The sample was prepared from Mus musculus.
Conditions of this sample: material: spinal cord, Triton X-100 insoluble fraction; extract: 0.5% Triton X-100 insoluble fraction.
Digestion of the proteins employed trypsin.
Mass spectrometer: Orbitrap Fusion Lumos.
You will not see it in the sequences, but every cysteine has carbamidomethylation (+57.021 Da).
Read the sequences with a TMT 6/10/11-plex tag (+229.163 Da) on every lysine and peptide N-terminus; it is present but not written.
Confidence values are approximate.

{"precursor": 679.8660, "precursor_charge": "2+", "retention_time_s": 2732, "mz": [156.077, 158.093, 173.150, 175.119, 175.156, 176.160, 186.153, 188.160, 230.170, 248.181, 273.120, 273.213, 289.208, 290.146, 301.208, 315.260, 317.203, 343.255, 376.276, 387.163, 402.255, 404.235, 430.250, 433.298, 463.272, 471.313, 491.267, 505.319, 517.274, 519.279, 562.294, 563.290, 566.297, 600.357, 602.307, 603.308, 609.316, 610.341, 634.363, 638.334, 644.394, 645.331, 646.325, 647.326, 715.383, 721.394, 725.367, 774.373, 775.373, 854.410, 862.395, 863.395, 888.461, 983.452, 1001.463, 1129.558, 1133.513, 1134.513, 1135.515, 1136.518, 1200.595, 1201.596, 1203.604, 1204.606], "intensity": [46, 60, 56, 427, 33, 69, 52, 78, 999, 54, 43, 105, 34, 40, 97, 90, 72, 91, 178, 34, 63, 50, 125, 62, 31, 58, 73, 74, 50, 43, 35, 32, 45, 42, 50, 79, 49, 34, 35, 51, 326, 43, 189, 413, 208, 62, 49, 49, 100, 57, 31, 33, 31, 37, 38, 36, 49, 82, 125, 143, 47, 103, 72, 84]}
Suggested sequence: SSSFSEEK - 0.90
Formula: C53[13C]8H97N11[15N]2O21; Theoretical neutral mass: 1357.7131 Da; Precursor mass error: +3.2 ppm; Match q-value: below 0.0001; Residues whose order the peaks leave open: none
Interpreted peaks:
mz,ion
230.170,cleaved tag
376.276,y1
505.319,y2
491.267,b3
317.203,b1
721.394,y4
854.410,b6
638.334,b4
404.235,b2
725.367,b5
983.452,b7
634.363,y3
610.341,a4
289.208,a1
463.272,a3
Likely interfering peptide: IQEDPNGK/2 at m/z 679.89, with y2 433.298, b2 471.313, b3 600.357, y4 644.394, b4 715.383, y6 888.461